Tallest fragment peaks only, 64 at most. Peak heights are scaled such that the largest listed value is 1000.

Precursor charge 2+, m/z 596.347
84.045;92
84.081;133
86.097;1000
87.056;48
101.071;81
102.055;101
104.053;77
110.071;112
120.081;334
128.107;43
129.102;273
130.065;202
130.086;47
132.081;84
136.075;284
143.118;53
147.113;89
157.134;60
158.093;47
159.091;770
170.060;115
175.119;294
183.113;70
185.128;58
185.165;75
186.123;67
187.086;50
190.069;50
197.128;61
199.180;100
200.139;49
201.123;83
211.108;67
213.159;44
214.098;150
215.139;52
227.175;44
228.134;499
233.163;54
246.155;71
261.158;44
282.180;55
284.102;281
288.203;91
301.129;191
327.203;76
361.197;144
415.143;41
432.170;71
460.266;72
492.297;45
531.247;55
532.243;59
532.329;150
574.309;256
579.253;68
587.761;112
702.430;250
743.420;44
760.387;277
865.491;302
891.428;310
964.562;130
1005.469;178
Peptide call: LNVYGLPFIR
Probability correct: 99%
Theoretical neutral mass: 1190.6812 Da | Intensity explained: 39% | Backbone bonds with an ion: 6 of 9 | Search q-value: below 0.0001 | Order not shown by the fragments: L1-N2, G5-L6, P7-F8
Peak identities: 86.097 -> immonium L/I; 87.056 -> immonium N; 120.081 -> immonium F; 136.075 -> immonium Y; 158.093 -> y1-NH3; 175.119 -> y1; 200.139 -> a2; 211.108 -> b2-NH3; 228.134 -> b2; 288.203 -> y2; 327.203 -> b3; 532.329 -> y4; 702.430 -> y6; 865.491 -> y7; 964.562 -> y8

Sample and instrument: The sample originates from Nasonia vitripennis. enzyme=trypsin. The mass spectrometer was Q Exactive HF.